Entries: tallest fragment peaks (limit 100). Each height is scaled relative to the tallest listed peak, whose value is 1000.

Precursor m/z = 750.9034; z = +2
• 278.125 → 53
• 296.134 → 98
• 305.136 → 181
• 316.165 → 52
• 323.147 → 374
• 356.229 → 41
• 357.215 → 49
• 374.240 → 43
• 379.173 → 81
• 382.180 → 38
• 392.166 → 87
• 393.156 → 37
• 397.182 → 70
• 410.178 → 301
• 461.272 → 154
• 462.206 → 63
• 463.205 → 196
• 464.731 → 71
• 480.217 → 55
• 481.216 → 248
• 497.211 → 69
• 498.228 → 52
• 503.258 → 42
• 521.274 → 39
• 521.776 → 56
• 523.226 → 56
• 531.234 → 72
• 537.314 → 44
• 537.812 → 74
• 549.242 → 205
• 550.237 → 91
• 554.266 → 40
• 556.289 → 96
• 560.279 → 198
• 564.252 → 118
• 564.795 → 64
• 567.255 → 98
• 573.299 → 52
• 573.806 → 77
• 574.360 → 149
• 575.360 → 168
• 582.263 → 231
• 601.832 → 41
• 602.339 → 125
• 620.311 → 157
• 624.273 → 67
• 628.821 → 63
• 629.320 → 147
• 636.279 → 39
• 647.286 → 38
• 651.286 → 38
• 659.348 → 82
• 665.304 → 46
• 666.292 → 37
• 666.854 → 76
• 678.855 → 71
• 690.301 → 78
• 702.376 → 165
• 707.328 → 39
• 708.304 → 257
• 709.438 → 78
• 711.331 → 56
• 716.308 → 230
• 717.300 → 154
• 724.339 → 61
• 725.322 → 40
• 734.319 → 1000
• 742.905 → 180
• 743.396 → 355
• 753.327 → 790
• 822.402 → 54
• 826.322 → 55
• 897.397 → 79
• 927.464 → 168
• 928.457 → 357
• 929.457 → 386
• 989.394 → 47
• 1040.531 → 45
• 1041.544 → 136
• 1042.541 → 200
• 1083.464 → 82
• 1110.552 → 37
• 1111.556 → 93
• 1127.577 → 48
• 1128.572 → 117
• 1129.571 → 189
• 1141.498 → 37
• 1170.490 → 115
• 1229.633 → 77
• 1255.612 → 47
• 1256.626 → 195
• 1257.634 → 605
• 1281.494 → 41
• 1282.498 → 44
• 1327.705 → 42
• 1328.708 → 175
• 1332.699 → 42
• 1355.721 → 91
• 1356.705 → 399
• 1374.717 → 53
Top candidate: VAEENRLDISQVK (prob. 90%)
Modified residues: none; Formula: C63H109N19O23; Explained intensity: 6%; Backbone bonds with an ion: 4 of 12; Protein: Dihydrolipoyllysine-residue succinyltransferase component of 2-oxoglutarate dehydrogenase complex (sucB, Q1CZK2); Position in protein: 118-130; Stretches of unproven order: V1-D8, V12-K13
Annotation:
374.24  y3
461.27  y4
574.36  y5
927.46  b8
1040.53  b9
1127.58  b10
1255.61  b11
356.23  y3-H2O
357.22  y3-NH3
1110.55  b10-NH3

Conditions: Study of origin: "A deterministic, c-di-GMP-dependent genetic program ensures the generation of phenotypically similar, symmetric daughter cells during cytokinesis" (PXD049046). Species: Myxococcus xanthus. Digestion of the proteins employed trypsin. Instrument = Orbitrap Exploris 480; fragmentation = HCD.